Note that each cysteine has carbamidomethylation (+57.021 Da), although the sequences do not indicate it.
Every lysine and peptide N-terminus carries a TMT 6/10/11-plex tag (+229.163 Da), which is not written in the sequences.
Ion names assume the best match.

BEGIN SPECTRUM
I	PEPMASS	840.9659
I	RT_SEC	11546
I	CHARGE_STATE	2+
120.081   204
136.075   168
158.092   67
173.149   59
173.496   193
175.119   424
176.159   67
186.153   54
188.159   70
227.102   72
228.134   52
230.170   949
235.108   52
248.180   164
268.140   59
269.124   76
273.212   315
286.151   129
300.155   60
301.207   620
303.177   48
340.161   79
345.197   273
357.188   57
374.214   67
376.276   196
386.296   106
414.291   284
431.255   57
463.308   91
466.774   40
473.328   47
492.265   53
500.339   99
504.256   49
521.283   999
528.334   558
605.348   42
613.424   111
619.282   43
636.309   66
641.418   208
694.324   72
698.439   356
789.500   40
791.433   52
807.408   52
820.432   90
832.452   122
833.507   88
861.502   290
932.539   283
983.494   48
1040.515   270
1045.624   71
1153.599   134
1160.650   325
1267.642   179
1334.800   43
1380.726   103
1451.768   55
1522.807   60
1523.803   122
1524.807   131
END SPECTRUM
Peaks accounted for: 175.119 [y1], 303.177 [y2], 374.214 [y3], 521.283 [y4], 636.309 [y5], 820.432 [y7], 983.494 [y8], 1040.515 [y9], 1153.599 [y10], 1267.642 [y11], 1380.726 [y12], 301.207 [b1], 414.291 [b2], 528.334 [b3], 641.418 [b4], 698.439 [b5], 861.502 [b6], 932.539 [b7], 1045.624 [b8], 1160.650 [b9], 158.092 [y1-NH3], 286.151 [y2-NH3], 357.188 [y3-NH3], 504.256 [y4-NH3], 619.282 [y5-NH3], 273.212 [a1], 386.296 [a2], 500.339 [a3], 613.424 [a4], 833.507 [a6], 832.452 [p-NH3 2+], 228.134 [LN internal], 235.108 [YA internal], 300.155 [ALD internal], 120.081 [Imm-F], 136.075 [Imm-Y], 230.170 [tag ion]
Leading candidate: ALNLGYALDFAQR
Chance of being right: 0.99
Precursor error: -1.5 ppm | Matched intensity: 78% | Bonds covered: 12 of 12 | Neutral mass: 1679.917 Da | Residues the ladder does not order: none

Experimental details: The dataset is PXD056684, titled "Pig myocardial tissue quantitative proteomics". Origin (species): Sus scrofa domesticus. Recorded for this sample: strain: Large White; material: myocardial tissue. Peptides were generated by digestion with trypsin. Acquired on Orbitrap Fusion with HCD.